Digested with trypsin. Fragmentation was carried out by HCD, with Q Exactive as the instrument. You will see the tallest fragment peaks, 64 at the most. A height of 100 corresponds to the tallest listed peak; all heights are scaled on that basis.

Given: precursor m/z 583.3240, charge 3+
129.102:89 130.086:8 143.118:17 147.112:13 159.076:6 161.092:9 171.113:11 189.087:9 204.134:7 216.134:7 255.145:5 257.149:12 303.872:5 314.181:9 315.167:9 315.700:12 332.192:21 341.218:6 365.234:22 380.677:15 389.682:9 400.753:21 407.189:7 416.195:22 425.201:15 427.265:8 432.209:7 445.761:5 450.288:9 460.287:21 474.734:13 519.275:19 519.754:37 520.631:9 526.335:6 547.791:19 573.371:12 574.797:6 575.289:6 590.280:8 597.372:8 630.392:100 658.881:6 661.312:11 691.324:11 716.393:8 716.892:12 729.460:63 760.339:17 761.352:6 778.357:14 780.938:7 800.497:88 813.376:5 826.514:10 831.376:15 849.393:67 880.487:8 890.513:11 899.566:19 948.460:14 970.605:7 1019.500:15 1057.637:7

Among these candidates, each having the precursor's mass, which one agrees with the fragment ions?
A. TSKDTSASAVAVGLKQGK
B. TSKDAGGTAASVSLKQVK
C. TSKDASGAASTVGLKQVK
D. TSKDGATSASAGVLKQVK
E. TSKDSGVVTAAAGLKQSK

TSKDTSASAVAVGLKQGK (A).

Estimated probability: 99%
Peak annotations: 147.112 -> y1, 204.134 -> y2, 332.192 -> y3, 460.287 -> y4, 573.371 -> y5, 630.392 -> y6, 315.700 -> y6^2+, 729.460 -> y7, 365.234 -> y7^2+, 800.497 -> y8, 400.753 -> y8^2+, 899.566 -> y9, 450.288 -> y9^2+, 970.605 -> y10, 1057.637 -> y11, 658.881 -> y14^2+, 716.393 -> y15^2+, 520.631 -> y16^3+, 189.087 -> b2, 432.209 -> b4, 691.324 -> b7, 778.357 -> b8, 389.682 -> b8^2+, 849.393 -> b9, 425.201 -> b9^2+, 948.460 -> b10, 474.734 -> b10^2+, 1019.500 -> b11, 129.102 -> y1-H2O, 130.086 -> y1-NH3, 314.181 -> y3-H2O, 315.167 -> y3-NH3, 380.677 -> b8-H2O^2+, 831.376 -> b9-H2O, 416.195 -> b9-H2O^2+, 161.092 -> a2, 143.118 -> int(AV-CO), 159.076 -> int(SA), 171.113 -> int(AV), 216.134 -> int(SK), 341.218 -> int(AVAV), 427.265 -> int(GLKQ), 716.892 -> y15^2+ isotope